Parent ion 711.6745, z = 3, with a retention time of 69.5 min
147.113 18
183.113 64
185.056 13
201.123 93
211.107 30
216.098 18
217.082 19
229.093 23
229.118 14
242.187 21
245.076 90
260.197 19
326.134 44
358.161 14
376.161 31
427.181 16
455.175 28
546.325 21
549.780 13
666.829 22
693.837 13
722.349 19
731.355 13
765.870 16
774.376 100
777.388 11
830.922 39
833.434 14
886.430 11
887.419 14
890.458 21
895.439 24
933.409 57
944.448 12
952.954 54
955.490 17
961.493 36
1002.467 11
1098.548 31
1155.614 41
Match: EVDELSQSFHATQDSAQLK, probability 99%
Elemental formula: C90H141N25O35; Share of listed intensity explained: 71%; Protein match: Protein Niban 1 (Niban1, Q3UW53); Residues: 371-389; Measured neutral mass: 2132.002 Da; Residues whose order the peaks leave open: E1-V2, S6-Q7, S8-F9, T12-D14, S15-Q17
Ion assignments: 147.113 = y1; 260.197 = y2; 546.325 = y5; 890.458 = y8; 961.493 = y9; 1098.548 = y10; 549.780 = y10^2; 666.829 = y12^2; 774.376 = y14^2; 830.922 = y15^2; 895.439 = y16^2; 952.954 = y17^2; 229.118 = b2; 242.187 = y2-H2O; 722.349 = y13-NH3^2; 765.870 = y14-NH3^2; 886.430 = y16-H2O^2; 944.448 = y17-NH3^2; 211.107 = b2-H2O; 326.134 = b3-H2O; 455.175 = b4-H2O; 201.123 = a2; 216.098 = int(SQ); 217.082 = int(DE-CO); 245.076 = int(DE); 358.161 = int(DEL)

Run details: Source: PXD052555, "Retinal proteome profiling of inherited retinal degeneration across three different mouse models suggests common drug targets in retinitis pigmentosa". Organism of origin: Mus musculus. Retinal proteomes of inherited retinal degeneration mouse models were compared with age- and sex-matched wild-type mice to find shared disease pathways and possible drug targets in retinitis pigmentosa. This set holds the rd10 cohort reared in darkness to postnatal day 28, then moved to cyclic light and sampled at postnatal day 38, with 6 rd10 and 6 wild-type retinas analysed by data-dependent acquisition. The sample: material: retina; genotype: Pde6b rd10 homozygous; health: retinitis pigmentosa model; time: postnatal day 38; setting: dark rearing to postnatal day 28, then cyclic light rearing for 9 days; sex: male. Peptides were produced with trypsin as the protease. Acquired on Q Exactive with HCD.